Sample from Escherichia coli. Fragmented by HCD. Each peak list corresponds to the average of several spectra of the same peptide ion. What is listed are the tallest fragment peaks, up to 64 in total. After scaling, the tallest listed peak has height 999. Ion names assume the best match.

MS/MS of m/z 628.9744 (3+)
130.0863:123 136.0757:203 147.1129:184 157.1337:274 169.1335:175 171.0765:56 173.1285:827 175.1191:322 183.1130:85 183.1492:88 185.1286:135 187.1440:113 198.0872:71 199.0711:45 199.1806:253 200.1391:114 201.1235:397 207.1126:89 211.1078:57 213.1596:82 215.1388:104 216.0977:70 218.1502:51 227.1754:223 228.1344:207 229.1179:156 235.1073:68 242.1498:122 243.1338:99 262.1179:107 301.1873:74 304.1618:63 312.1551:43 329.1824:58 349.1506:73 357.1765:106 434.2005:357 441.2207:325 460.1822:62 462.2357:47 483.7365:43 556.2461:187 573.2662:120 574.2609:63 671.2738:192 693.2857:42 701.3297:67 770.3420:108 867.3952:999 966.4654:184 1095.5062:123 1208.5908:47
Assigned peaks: 173.1285 a2+ | 175.1191 y1+ | 183.1130 b2-H2O+ | 198.0872 int(QS-H2O) | 200.1391 int(NL-CO) | 201.1235 b2+ | 207.1126 int(SF-CO) | 211.1078 int(EV-H2O) | 215.1388 int(LE-CO) | 216.0977 int(QS) | 228.1344 int(NL) | 229.1179 int(EV) | 235.1073 int(SF) | 242.1498 int(LQ) | 243.1338 int(LE) | 262.1179 int(FN) | 301.1873 a3+ | 304.1618 y2+ | 312.1551 b3-NH3+ | 329.1824 b3+ | 349.1506 int(SFN) | 357.1765 int(NLE) | 434.2005 y7++ | 441.2207 y3+ | 462.2357 int(SFNL) | 483.7365 y8++ | 556.2461 y4+ | 671.2738 y5+ | 693.2857 int(PVDDHE) | 770.3420 y6+ | 867.3952 y7+ | 966.4654 y8+ | 1095.5062 y9+ | 1208.5908 y10+
Suggested sequence: SLQSFNLEVPVDDHER
Est. probability: 0.99
Not ruled out: nothing close
Modified residues: none; Theoretical neutral mass: 1883.9014 Da; Matched intensity: 72%; Source protein: Phosphate acetyltransferase (pta, P0A9M8); Residues: 342-357; Residues the ladder does not order: S1-L2, S4-N6